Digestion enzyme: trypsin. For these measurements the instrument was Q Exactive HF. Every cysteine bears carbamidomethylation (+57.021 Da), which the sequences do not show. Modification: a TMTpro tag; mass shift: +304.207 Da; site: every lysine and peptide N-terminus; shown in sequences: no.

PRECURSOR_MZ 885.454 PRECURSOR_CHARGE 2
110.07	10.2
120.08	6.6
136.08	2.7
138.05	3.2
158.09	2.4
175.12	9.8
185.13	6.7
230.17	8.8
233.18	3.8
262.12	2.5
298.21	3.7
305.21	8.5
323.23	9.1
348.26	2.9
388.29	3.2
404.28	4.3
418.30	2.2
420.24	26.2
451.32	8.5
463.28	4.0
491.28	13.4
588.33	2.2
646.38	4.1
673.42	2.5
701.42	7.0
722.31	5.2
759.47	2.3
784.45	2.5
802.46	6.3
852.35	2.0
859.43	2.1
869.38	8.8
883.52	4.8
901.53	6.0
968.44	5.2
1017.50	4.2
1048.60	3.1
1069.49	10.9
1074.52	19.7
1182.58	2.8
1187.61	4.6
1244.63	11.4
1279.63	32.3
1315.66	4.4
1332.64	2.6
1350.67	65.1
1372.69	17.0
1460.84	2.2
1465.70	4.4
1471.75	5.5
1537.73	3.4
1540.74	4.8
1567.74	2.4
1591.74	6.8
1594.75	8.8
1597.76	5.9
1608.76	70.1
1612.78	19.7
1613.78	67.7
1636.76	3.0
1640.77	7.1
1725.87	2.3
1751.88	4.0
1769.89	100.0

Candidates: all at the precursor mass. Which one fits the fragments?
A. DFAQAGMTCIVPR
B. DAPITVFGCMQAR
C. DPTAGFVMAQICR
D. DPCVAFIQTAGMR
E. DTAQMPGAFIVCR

Candidate B.

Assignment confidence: 99%
What each peak is: Imm-F at 120.08 | y1-NH3 at 158.09 | y1 at 175.12 | tag ion at 305.21 | b1 at 420.24 | a2 at 463.28 | b2 at 491.28 | b3 at 588.33 | a4 at 673.42 | b4 at 701.42 | y6 at 722.31 | b5-H2O at 784.45 | b5 at 802.46 | y7-NH3 at 852.35 | y7 at 869.38 | b6-H2O at 883.52 | b6 at 901.53 | y8 at 968.44 | b7 at 1048.60 | y9 at 1069.49 | y10 at 1182.58 | y11 at 1279.63 | y12 at 1350.67 | parent at 1769.89